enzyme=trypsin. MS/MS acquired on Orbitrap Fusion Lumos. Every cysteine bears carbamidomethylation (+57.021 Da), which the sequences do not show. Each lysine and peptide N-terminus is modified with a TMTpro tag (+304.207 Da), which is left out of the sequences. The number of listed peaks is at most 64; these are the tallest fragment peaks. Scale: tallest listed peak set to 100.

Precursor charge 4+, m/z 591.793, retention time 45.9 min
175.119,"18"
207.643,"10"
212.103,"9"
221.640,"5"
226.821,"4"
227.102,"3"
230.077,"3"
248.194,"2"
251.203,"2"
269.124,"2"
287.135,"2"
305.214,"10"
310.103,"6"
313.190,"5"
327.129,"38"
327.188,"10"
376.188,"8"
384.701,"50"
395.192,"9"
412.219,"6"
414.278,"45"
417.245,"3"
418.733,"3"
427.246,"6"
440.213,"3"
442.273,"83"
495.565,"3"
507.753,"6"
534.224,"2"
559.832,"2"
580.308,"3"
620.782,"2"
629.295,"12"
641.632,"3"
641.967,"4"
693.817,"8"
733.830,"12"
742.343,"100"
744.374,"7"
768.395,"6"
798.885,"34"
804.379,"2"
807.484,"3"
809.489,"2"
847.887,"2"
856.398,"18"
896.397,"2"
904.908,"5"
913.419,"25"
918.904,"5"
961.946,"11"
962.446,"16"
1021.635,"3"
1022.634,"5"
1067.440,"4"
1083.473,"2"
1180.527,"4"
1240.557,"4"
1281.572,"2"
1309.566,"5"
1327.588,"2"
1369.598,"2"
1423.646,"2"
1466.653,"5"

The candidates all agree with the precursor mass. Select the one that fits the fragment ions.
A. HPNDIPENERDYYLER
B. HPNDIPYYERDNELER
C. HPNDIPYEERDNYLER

Option A. Totals of matched b and y ions: 17 for A, 14 for B and 15 for C.

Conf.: very strong
Assignments:
175.12  y1
417.25  y3
580.31  y4
507.75  y7²⁺
629.30  y9²⁺
693.82  y10²⁺
742.34  y11²⁺
798.89  y12²⁺
856.40  y13²⁺
913.42  y14²⁺
961.95  y15²⁺
641.63  y15³⁺
442.27  b1
221.64  b1²⁺
327.19  b3²⁺
768.40  b4
384.70  b4²⁺
287.14  y2-NH3
1240.56  y9-NH3
620.78  y9-NH3²⁺
1369.60  y10-NH3
1466.65  y11-NH3
733.83  y11-NH3²⁺
847.89  y13-NH3²⁺
904.91  y14-NH3²⁺
376.19  b4-NH3²⁺
414.28  a1
212.10  internal PN
227.10  internal PE
230.08  internal ND
327.13  internal PND
440.21  internal PNDI
305.21  tag ion
641.97  y15³⁺ isotope
962.45  y15²⁺ isotope